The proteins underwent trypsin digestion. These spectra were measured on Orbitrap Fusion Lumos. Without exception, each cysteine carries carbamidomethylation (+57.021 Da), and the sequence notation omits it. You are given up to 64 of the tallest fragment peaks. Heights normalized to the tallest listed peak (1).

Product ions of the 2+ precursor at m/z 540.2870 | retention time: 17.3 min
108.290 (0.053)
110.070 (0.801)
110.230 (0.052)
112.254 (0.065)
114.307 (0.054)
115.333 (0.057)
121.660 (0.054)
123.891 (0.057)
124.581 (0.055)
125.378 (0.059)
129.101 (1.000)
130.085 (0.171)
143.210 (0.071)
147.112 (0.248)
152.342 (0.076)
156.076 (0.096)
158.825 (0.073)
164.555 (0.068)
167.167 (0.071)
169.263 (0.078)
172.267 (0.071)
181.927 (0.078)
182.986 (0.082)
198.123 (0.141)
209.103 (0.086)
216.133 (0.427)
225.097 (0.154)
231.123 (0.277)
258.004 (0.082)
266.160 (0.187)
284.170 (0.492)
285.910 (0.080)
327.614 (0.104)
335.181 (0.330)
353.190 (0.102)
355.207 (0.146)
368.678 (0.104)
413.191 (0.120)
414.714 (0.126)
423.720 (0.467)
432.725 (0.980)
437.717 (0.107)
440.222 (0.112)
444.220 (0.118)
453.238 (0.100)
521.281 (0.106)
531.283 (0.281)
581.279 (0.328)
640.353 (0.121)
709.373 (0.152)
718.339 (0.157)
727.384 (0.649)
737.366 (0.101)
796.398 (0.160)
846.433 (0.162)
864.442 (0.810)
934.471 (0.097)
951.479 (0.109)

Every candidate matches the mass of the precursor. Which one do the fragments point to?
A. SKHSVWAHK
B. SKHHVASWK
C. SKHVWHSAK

A; SKHSVWAHK.

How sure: near certain, 99%
Peak labels:
| m/z | ion |
|---|---|
| 147.112 | y_1 |
| 284.170 | y_2 |
| 355.207 | y_3 |
| 640.353 | y_5 |
| 727.384 | y_6 |
| 864.442 | y_7 |
| 432.725 | y_7^2 |
| 216.133 | b_2 |
| 353.190 | b_3 |
| 440.222 | b_4 |
| 796.398 | b_7 |
| 129.101 | y_1-H2O |
| 130.085 | y_1-NH3 |
| 266.160 | y_2-H2O |
| 709.373 | y_6-H2O |
| 846.433 | y_7-H2O |
| 423.720 | y_7-H2O^2 |
| 198.123 | b_2-H2O |
| 335.181 | b_3-H2O |
| 521.281 | b_5-H2O |
| 531.283 | precursor-H2O^2 |
| 209.103 | internal-AH |
| 225.097 | internal-HS |
| 444.220 | internal-SVWA |
| 110.070 | immonium H |